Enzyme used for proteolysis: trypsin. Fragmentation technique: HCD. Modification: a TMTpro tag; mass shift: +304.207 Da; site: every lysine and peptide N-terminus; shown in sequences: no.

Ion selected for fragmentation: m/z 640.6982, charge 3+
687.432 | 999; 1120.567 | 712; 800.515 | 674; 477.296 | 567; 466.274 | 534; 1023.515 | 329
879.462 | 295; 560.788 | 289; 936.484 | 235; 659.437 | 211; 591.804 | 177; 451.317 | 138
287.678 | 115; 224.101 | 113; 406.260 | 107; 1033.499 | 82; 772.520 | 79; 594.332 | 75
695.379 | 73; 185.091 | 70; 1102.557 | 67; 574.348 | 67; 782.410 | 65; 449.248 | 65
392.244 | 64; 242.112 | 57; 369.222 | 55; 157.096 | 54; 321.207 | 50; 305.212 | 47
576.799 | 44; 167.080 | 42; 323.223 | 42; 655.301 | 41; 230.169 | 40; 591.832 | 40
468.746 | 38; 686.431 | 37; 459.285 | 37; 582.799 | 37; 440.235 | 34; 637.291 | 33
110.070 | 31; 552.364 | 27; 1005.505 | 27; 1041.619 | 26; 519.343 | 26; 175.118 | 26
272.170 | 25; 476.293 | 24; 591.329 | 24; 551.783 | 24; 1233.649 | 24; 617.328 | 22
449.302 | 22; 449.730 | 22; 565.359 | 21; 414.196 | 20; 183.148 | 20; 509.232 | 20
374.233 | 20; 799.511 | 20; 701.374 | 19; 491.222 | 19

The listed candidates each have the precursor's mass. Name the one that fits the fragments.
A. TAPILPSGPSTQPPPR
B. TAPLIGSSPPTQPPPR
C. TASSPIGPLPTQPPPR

A
Series b and y, matched ions: 22 for A, 15 for B and 8 for C.

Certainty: 0.99
Marked peaks: b4 687.432, y11 1120.567, b5 800.515, b2 477.296, y4 466.274, y10 1023.515, y8 879.462, y11^2+ 560.788, y9 936.484, a4 659.437, int. PSG-H2O 224.101, b1 406.260, a5 772.520, y5 594.332, y6 695.379, int. PS 185.091, y11-H2O 1102.557, b3 574.348, y7 782.410, y4-NH3 449.248, int. PSG 242.112, y3 369.222, int. PS-CO 157.096, intact tag 305.212, int. PS-H2O 167.080, y9^2+ 468.746, b2-H2O 459.285, y8^2+ 440.235, y10-H2O 1005.505, b8 1041.619, y1 175.118, y2 272.170, y11-H2O^2+ 551.783, y12 1233.649, y12^2+ 617.328, a2 449.302, int. PSTQ 414.196